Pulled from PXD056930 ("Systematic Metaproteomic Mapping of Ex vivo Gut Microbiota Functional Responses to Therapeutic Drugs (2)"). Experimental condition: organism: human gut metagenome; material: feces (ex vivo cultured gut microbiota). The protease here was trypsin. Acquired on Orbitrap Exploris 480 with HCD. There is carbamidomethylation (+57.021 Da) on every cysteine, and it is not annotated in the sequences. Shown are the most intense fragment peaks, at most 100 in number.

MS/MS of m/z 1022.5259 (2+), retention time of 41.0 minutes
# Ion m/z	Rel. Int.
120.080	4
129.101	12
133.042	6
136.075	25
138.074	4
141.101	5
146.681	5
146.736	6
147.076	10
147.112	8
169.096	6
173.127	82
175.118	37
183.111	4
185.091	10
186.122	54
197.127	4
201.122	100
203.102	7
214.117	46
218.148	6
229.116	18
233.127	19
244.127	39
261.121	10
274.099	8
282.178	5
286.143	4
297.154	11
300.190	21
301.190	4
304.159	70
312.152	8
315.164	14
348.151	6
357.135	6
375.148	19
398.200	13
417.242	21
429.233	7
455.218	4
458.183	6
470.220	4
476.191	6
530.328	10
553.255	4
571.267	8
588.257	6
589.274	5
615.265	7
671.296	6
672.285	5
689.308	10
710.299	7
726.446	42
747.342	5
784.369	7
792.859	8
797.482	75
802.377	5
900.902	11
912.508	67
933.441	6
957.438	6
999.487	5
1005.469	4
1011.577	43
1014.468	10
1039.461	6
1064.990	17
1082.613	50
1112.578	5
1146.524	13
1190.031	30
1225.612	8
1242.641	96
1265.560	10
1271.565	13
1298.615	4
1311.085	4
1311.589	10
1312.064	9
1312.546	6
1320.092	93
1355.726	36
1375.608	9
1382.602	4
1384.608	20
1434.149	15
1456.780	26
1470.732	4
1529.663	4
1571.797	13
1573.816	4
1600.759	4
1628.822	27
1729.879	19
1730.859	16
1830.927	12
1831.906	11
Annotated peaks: 175.118 y1 +R | 304.159 y2 +E | 417.242 y3 +L | 530.328 y4 +I | 726.446 y6 +PV | 797.482 y7 +A | 912.508 y8 +D | 1011.577 y9 +V | 1082.613 y10 +A | 1242.641 y11 +C | 1355.726 y12 +L | 1456.780 y13 +T | 1571.797 y14 +D | 1628.822 y15 +G | 1729.879 y16 +T | 1830.927 y17 +T | 214.117 b2 +NV | 315.164 b3 +T | 588.257 b6 +TGD | 689.308 b7 +T | 1225.612 y11-17 | 297.154 b3-18 | 398.200 b4-18 | 455.218 b5-18 | 671.296 b7-18 | 672.285 b7-17 | 186.122 a2 | 141.101 internal AP-28 | 169.096 internal AP | 173.127 internal VT-28 | 183.111 internal VT-18 | 185.091 internal TT-18 | 197.127 internal PV | 201.122 internal VT | 203.102 internal TT | 274.099 internal TGD | 375.148 internal TTGD | 133.042 Imm-C(cam)
Proposed sequence: NVTTGDTLCAVDAPVILER
Match probability: 0.99
Modifications: only the fixed ones | Molecular formula: C86H146N24O31S | Precursor mass error: +3.2 ppm | Explained intensity: 62% | Backbone bonds with an ion: 16 of 18 | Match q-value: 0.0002 | Order taken from the database: N1-V2, P14-V15